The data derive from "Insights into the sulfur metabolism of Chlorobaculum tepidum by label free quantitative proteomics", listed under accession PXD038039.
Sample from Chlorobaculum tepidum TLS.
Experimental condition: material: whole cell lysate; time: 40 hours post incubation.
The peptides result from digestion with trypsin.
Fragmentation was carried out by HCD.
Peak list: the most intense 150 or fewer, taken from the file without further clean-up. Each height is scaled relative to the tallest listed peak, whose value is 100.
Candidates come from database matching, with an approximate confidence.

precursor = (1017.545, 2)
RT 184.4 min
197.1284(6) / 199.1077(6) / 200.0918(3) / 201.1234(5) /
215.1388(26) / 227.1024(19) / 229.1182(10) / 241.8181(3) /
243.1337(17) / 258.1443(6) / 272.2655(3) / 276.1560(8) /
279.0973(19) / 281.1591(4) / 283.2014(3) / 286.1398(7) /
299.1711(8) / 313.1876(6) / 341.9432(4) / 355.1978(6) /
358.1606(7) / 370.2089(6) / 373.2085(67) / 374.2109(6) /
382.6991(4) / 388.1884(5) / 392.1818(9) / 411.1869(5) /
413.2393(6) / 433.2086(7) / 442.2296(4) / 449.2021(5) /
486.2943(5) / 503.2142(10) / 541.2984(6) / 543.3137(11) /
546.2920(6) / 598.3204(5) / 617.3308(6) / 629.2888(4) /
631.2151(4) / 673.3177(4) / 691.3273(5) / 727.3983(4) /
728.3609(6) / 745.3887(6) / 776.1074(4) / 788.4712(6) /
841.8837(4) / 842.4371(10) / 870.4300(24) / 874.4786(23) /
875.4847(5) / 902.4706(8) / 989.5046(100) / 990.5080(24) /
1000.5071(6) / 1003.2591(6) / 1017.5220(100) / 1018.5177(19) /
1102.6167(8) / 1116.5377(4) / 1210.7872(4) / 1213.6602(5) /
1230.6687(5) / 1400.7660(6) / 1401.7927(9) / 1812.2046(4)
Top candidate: ELYDLGIQAIDLFGIPEK, probability 0.99
Molecular formula: C95H148N20O29
Monoisotopic mass: 2033.0721 Da
Intensity explained: 33%
Bonds covered: 9 of 17
Source protein: Delta-aminolevulinic acid dehydratase (hemB, Q8KCJ0)
Organism: Chlorobaculum tepidum
Neutral mass: 2033.075 Da
Residues the ladder does not order: E1-L2, Y3-L5, A9-F13, E17-K18
Peaks accounted for:
373.2085  y3
215.1388  a2
243.1337  b2
543.3137  y5
503.2142  b4-H2O
392.1818  LYD internal
276.1560  y2
299.1711  GIQ internal
1102.6167  y10
286.1398  DLG internal
433.2086  DLFG internal
374.2109  y3 M+1
1400.7660  y13
258.1443  y2-H2O
313.1876  IQA internal
413.2393  AIDL internal
355.1978  y3-H2O
370.2089  GIQA internal
486.2943  y4
1230.6687  y11
449.2021  YDLG internal
388.1884  b3-H2O
1213.6602  y11-NH3
691.3273  b6
673.3177  b6-H2O